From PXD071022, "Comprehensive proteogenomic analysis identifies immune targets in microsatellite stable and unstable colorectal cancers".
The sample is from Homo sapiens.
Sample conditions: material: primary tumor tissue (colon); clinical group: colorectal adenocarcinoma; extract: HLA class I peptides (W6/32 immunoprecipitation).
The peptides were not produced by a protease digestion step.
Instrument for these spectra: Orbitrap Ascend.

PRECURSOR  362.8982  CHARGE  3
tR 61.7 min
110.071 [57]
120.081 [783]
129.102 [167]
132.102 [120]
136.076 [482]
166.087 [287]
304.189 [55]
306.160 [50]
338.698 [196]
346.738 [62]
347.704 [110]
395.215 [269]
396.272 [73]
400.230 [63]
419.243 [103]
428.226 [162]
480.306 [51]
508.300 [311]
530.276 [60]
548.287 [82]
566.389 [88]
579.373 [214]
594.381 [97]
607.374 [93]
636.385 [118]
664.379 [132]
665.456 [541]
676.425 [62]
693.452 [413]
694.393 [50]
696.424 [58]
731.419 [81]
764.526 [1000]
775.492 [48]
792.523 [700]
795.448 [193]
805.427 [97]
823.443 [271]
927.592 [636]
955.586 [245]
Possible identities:
  LRRPAVVYI (secure)
Error: +1.7 ppm; Backbone bonds with an ion: 4 of 8; From protein: Probable ATP-dependent RNA helicase DDX23 (DDX23, Q9BUQ8); Stretches of unproven order: L1-A5
Fragment matches: y1 at 132.102; b5 at 594.381; b6 at 693.452; b7 at 792.523; b8 at 955.586; b6-NH3 at 676.425; b7-NH3 at 775.492; a5 at 566.389; a6 at 665.456; a7 at 764.526; a8 at 927.592; Imm-Y at 136.076